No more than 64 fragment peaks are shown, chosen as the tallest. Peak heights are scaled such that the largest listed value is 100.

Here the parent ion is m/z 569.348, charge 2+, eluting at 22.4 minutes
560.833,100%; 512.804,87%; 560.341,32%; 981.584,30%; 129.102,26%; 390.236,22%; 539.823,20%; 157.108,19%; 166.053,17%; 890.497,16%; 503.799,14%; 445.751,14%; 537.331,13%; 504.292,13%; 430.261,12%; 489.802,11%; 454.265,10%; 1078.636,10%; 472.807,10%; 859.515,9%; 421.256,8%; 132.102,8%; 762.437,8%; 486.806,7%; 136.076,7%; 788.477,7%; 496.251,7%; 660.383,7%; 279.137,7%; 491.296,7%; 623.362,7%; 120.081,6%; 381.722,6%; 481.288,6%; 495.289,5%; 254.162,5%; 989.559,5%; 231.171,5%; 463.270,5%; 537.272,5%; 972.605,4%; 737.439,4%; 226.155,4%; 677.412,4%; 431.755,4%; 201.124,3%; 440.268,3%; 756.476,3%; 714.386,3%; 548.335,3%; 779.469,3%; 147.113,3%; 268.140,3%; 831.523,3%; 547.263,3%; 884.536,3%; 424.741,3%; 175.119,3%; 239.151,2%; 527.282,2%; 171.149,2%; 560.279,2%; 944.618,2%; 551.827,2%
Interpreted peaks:
132.102 y(1) +L
231.171 y(2) +V
756.476 y(6)
884.536 y(7) +Q
981.584 y(8) +P
491.296 y(8) 2+
254.162 b(2) +RP
623.362 b(5) +QLQ
779.469 b(6) +R
390.236 b(6) 2+
454.265 b(7) 2+ +Q
503.799 b(8) 2+ +V
239.151 b(4)-H2O 2+
762.437 b(6)-NH3
381.722 b(6)-NH3 2+
890.497 b(7)-NH3
445.751 b(7)-NH3 2+
989.559 b(8)-NH3
495.289 b(8)-NH3 2+
560.341 p-H2O 2+
560.833 p-NH3 2+
Leading candidate: RPQLQRQVL (prob. 99%)
Modified residues: none
Formula: C49H88N18O13
Matched intensity: 44%
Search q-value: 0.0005
Taxon: Homo sapiens
Observed mass: 1136.681 Da

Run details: This one is from Homo sapiens. Digestion enzyme: none used. Precursors were fragmented using HCD; instrument: Q Exactive.